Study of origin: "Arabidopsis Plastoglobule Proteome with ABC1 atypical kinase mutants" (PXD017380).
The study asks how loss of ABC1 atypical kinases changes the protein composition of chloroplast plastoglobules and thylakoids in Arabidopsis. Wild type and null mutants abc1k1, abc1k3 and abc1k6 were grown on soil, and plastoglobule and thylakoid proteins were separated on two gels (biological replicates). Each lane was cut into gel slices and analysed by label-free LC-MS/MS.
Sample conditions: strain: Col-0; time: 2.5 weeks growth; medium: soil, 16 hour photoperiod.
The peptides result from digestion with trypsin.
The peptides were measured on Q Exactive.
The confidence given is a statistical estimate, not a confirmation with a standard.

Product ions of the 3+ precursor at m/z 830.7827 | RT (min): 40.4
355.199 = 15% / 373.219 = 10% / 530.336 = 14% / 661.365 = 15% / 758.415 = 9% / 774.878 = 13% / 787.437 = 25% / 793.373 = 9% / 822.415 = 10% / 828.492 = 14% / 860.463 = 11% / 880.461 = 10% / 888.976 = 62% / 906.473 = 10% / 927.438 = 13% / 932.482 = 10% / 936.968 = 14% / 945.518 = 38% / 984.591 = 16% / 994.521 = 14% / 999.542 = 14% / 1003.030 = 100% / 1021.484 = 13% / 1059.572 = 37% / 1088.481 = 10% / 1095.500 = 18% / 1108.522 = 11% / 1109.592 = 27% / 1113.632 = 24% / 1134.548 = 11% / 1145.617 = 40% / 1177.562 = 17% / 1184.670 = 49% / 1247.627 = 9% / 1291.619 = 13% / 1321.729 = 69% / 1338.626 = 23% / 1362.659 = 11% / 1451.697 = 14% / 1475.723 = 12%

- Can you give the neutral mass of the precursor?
  The value is 2489.326 Da, the product of (m/z − 1.00728) and 3.

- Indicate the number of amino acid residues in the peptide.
  Peptide length = 25 residues.

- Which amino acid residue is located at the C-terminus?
  K, that is, lysine.

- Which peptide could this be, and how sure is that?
  SIATIDLGGNNIHAEGVNAIAQALK (secure)

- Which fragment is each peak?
  530.336: y5, 828.492: y8 +NAI, 984.591: y10 +GV, 1113.632: y11 +E, 1184.670: y12 +A, 1321.729: y13 +H, 661.365: y13^2, 860.463: y17^2, 888.976: y18^2 +G, 945.518: y19^2 +L, 1003.030: y20^2 +D, 1059.572: y21^2 +I, 1145.617: y23^2 +AT, 880.461: y18-17^2, 994.521: y20-17^2, 355.199: b4-18

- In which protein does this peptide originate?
  T10O24.12 (Q9XIK2), residues 467 to 491; the same sequence is also encoded elsewhere (other genes: 2).

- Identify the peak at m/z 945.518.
  The peak at m/z 945.518 is y19^2: the last 19 residues (LGGNNIHAEGVNAIAQALK), charge 2+.

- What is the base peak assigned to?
  At m/z 1003.030 the ion is y20^2, which denotes the last 20 residues (DLGGNNIHAEGVNAIAQALK), charge 2+.